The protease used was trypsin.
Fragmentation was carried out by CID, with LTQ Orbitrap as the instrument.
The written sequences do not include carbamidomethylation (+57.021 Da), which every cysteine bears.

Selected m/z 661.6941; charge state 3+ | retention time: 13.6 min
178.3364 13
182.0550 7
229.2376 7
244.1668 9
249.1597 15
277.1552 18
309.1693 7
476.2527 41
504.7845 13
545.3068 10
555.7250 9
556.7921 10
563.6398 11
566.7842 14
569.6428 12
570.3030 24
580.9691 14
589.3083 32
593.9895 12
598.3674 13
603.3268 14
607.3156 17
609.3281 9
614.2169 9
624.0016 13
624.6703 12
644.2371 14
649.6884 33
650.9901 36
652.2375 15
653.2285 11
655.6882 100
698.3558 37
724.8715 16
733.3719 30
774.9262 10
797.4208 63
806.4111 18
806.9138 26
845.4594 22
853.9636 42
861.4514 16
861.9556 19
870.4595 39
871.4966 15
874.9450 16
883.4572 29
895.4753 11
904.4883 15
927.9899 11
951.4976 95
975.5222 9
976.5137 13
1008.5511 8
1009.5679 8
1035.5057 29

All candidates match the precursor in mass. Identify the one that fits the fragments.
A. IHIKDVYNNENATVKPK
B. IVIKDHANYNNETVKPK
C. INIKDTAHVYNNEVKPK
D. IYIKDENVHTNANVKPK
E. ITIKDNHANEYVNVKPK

Candidate D, IYIKDENVHTNANVKPK. Matched b and y ions: 3 for A, 3 for B, 3 for C, 13 for D and 3 for E.

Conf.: 99%
Ion assignments:
y2	244.1668
a2	249.1597
b2	277.1552
y9^2	504.7845
y10-H2O^2	545.3068
b9^2	556.7921
y15^3	569.6428
b10^2	607.3156
y16^3	624.0016
p-H2O^3	655.6882
y13^2	733.3719
y14^2	797.4208
b14^2	806.4111
b14^2 M+1	806.9138
y15-NH3^2	845.4594
y15^2	853.9636
b15-H2O^2	861.4514
b15-H2O^2 M+1	861.9556
b15^2	870.4595
y8	871.4966
b8	975.5222
y9	1008.5511